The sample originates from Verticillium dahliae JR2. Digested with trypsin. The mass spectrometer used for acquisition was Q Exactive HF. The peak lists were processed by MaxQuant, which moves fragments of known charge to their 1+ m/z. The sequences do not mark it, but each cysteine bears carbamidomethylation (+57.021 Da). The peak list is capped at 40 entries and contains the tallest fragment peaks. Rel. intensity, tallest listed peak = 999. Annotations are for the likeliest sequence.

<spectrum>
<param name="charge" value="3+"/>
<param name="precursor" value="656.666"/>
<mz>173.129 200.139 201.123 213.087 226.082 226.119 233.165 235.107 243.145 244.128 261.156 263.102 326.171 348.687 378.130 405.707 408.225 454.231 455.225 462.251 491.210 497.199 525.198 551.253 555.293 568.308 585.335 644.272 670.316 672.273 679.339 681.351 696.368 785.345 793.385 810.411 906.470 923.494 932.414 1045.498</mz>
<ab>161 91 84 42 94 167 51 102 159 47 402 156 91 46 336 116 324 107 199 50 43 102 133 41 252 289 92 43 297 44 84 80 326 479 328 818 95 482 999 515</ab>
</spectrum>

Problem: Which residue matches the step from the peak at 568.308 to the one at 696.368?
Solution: The step is 128.060; glutamine (Q) has residue mass 128.059 and matches it.

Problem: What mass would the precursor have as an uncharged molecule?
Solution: Neutral mass: 1966.976 Da; formula: (m/z − 1.00728) × 3.

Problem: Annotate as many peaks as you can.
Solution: 213.087 = int(PD); 226.119 = b2-NH3; 235.107 = int(FD-CO); 243.145 = b2; 244.128 = y2-NH3; 261.156 = y2; 263.102 = int(FD); 326.171 = int(PDL); 348.687 = b6 2+; 378.130 = int(FDD); 405.707 = b7 2+; 408.225 = y3; 454.231 = int(PDLQ); 455.225 = b4; 462.251 = b8 2+; 491.210 = int(LFDD); 525.198 = int(FDDF); 555.293 = y4; 568.308 = b5; 670.316 = y5; 679.339 = b6-NH3; 681.351 = int(PDLQNL); 696.368 = b6; 785.345 = y6; 793.385 = b7-NH3; 810.411 = b7; 906.470 = b8-NH3; 923.494 = b8; 932.414 = y7; 1045.498 = y8

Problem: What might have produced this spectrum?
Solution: KNPDLQNLLFDDFFNK, probability 99%

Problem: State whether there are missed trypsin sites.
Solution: n = 1; after K1.

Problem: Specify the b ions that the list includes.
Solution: b2, b4, b5, b6, b7 and b8.